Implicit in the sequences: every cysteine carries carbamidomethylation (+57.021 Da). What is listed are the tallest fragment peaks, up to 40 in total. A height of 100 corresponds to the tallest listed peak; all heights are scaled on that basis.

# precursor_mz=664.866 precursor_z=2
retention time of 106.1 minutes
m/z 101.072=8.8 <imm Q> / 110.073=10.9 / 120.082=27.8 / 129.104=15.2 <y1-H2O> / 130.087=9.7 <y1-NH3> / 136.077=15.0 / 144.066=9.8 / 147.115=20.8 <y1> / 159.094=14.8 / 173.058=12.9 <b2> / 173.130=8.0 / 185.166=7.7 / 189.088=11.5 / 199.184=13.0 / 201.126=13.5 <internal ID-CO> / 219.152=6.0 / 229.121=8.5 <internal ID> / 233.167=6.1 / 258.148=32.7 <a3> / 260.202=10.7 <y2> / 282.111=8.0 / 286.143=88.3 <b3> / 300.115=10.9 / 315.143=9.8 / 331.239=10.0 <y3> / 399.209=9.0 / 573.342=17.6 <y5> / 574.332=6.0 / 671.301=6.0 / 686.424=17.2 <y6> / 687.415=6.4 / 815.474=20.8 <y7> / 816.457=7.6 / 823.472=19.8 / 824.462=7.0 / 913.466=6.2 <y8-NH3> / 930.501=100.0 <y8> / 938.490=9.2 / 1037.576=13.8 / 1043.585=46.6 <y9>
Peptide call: DGLIDELNQALK
Conf.: 99%
Also possible: -
Calculated mass: 1327.6983 Da | Intensity explained: 64% | Bonds covered: 9 of 11 | Species: Homo sapiens

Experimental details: The specimen is from Homo sapiens. Conditions of this sample: strain: HK-2; material: cells. Proteolysis was carried out with trypsin. Fragment spectra were generated by HCD and measured on Q Exactive.